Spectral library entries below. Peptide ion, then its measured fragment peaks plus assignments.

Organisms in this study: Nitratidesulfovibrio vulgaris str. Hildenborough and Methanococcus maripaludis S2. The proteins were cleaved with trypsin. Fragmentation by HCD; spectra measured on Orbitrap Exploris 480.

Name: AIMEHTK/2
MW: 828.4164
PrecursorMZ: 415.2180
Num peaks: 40
110.072 10 immonium H
129.103 26 y1-18
130.087 7 y1-17
143.119 9
147.113 10 y1
157.134 92 a2
158.093 6
173.129 23
175.120 19
185.129 16 b2
204.135 15
239.116 6 internal HT
248.163 6 y2
267.110 6 internal EH
273.157 6
323.156 6 y5^2+
367.211 10 y3-18
379.698 8 y6^2+
385.220 17 y3
397.739 6
398.152 14 internal MEH
406.248 5
406.741 12
496.254 9 y4-18
498.308 13
499.201 12 internal MEHT
513.298 6
514.264 17 y4
556.322 11
574.335 20
599.357 6
627.318 18
628.321 26
645.305 100 y5
655.396 9
659.374 10
684.365 11
702.379 6
713.409 8
758.392 7 y6
Probability: 99%

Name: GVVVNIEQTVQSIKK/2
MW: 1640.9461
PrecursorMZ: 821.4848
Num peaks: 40
129.103 40 a2
136.076 16
147.113 10 y1
157.098 21 b2
175.120 11
211.145 19
214.119 12 internal VN
235.145 14
256.167 91 b3
275.209 16 y2
313.189 12 internal VVN
355.236 16 b4
378.168 25
452.253 11 b5-17
469.279 11 b5
475.326 18 y4
582.365 12 b6
603.385 18 y5
644.370 21 y11^2+
693.904 34 y12^2+
702.456 12 y6
743.439 20 y13^2+
803.506 23 y7
812.974 11 precursor-17^2+
849.467 17
914.531 9 y8-17
931.562 34 y8
978.512 16
979.514 16
1042.591 10 y9-18
1049.550 11
1050.554 15
1060.604 100 y9
1163.593 18
1164.594 25
1173.689 42 y10
1270.708 14 y11-17
1287.731 87 y11
1378.691 13
1386.803 33 y12
Probability: 99%

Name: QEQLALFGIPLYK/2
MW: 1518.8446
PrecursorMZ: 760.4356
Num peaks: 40
101.071 17 a1
120.081 15 immonium F
129.102 24 y1-18
130.087 4 y1-17
136.076 12 immonium Y
147.113 9 y1
211.145 8 internal IP
212.104 4
226.119 4
230.113 7 a2
240.097 8 b2-18
241.082 8 b2-17
258.109 12 b2
310.177 20 y2
368.158 8 b3-18
369.141 44 b3-17
374.205 9 internal PLY
386.167 19 b3
454.231 5
481.241 6 b4-18
482.228 21 b4-17
499.255 5 b4
502.301 5 y4-18
520.313 100 y4
552.279 6 b5-18
553.261 19 b5-17
570.290 4 b5
665.359 5 b6-18
666.348 6 b6-17
690.421 22 y6
691.412 4
751.426 27 precursor-18^2+
837.489 37 y7
869.447 10 b8-18
887.471 4 b8
950.571 28 y8
982.537 11 b9-18
1021.610 33 y9
1134.697 12 y10
1262.754 8 y11
Probability: 99%